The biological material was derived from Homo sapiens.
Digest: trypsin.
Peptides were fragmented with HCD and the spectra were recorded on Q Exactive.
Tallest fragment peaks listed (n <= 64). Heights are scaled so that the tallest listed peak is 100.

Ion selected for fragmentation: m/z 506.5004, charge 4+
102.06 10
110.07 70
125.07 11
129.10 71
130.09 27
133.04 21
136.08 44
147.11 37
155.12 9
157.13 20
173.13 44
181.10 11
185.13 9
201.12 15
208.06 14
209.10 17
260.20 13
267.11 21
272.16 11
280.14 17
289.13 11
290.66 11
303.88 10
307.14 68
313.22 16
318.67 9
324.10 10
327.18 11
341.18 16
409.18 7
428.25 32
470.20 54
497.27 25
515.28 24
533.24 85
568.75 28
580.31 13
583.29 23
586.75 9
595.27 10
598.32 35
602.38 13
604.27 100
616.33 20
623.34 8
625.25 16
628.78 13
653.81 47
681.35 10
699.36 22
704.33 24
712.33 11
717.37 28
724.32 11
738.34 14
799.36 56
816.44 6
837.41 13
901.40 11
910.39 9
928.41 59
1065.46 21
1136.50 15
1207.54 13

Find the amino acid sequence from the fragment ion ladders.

With m/z 506.5004 and charge 4+, the precursor has a neutral mass of 2021.972 Da.

y series, C-terminal residue first, counted from water plus a proton (19.018):
y1 147.11: +128.09 = K
y2 307.14: +160.03 = C(+57.02)
y3 470.20: +163.06 = Y
y4 583.29: +113.09 = L/I
y5 712.33: +129.04 = E
y6 799.36: +87.03 = S
y7 928.41: +129.05 = E
y8 1065.46: +137.05 = H
y9 1136.50: +71.04 = A
y10 1207.54: +71.04 = A
From the end of the y ladder to the whole peptide (MH+): 815.44 = a stretch that the mass alone does not identify

We read the b series from the N-terminus, starting from a proton (1.007):
b? 313.22: +312.21 = possibly R + R
b? 428.25: +115.03 = D
b? 515.28: +87.03 = S
b? 616.33: +101.05 = T
b? 717.37: +101.04 = T
b? 816.44: +99.07 = V

Combined: <gap 312.21>DSTTVAAHESELYC[Carbamidomethyl]K. These steps give only the mass of each gap. Read L as L or I.

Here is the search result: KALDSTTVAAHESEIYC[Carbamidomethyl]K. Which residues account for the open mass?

Gap 312.21 -> KAL (312.216)
Calculated mass 2021.973 Da; observed 2021.972 Da.

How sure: 0.99
Fragment matches: {"102.06": "immonium E", "110.07": "immonium H", "129.10": "y1-H2O+", "130.09": "y1-NH3+", "133.04": "immonium C(cam)", "136.08": "immonium Y", "147.11": "y1+", "157.13": "internal-AL-CO", "173.13": "internal-TV-CO", "185.13": "internal-AL", "201.12": "internal-TV", "209.10": "internal-AH", "267.11": "internal-HE", "272.16": "internal-TVA", "280.14": "internal-AAH", "289.13": "y2-H2O+", "307.14": "y2+", "313.22": "b3+", "324.10": "internal-YC[Carbamidomethyl]", "409.18": "internal-AAHE", "428.25": "b4+", "470.20": "y3+", "497.27": "b5-H2O+", "515.28": "b5+", "533.24": "y8++", "568.75": "y9++", "583.29": "y4+", "595.27": "y10-H2O++", "598.32": "b6-H2O+", "604.27": "y10++", "616.33": "b6+", "653.81": "y11++", "699.36": "b7-H2O+", "704.33": "y12++", "712.33": "y5+", "717.37": "b7+", "799.36": "y6+", "816.44": "b8+", "910.39": "y7-H2O+", "928.41": "y7+", "1065.46": "y8+", "1136.50": "y9+", "1207.54": "y10+"}